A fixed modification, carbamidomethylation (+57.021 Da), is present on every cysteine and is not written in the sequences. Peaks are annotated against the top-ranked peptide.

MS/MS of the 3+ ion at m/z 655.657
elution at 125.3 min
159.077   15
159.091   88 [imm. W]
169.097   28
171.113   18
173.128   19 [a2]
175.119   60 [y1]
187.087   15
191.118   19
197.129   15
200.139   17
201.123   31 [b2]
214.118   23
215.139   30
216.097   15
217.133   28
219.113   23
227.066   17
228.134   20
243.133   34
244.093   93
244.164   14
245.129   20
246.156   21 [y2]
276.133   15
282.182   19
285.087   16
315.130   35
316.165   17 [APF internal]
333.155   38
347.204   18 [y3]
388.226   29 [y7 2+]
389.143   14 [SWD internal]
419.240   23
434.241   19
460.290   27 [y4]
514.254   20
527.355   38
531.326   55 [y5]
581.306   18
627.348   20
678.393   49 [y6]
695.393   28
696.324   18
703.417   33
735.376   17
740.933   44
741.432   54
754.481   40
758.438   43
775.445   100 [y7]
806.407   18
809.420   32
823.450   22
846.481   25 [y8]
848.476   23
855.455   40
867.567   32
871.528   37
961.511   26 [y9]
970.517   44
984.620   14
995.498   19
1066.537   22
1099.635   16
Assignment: VTGTDAWSWDAPFALTAR
Certainty: 0.99
Theoretical neutral mass: 1963.9428 Da | Share of listed intensity explained: 31% | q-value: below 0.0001 | Source protein: Cyclase, putative (SPO0835, Q5LV67) | Precursor neutral mass: 1963.949 Da | Stretches of unproven order: V1-T2, G3-W9

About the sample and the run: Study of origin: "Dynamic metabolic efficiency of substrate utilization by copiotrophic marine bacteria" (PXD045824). The study covers Alteromonas macleodii and Ruegeria pomeroyi DSS-3. Experimental condition: strain: DSS-3; material: cells; medium: glucose + acetate. The proteins were cleaved with trypsin. The instrument in this experiment was Orbitrap Fusion.